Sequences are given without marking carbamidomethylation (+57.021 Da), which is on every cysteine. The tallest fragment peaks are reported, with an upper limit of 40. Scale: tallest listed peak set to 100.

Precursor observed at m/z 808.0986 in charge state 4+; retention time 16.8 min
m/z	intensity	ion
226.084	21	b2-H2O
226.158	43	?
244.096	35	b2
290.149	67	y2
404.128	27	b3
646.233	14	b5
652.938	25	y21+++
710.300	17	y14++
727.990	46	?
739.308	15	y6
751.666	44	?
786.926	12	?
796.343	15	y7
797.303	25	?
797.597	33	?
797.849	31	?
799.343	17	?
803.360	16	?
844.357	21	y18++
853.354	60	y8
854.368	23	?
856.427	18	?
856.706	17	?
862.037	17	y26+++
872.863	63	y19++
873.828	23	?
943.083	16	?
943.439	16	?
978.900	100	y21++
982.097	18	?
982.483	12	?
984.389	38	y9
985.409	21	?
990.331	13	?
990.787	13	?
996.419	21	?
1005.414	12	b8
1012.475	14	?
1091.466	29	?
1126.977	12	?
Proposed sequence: NECNQCKAPK(+43.01)PDGPGGGPGGSHMGGNYGDDR
Probability correct: 0.20
Other contenders: NECNQCK(+43.01)APKPDGPGGGPGGSHMGGNYGDDR, probability 0.15
Positional isomers that this scan does not fully resolve.

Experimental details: Taxon: Homo sapiens. The sample: strain: HK-2; material: cells. Proteins were subjected to digestion with trypsin. Tandem mass spectra were obtained on Q Exactive by means of HCD fragmentation.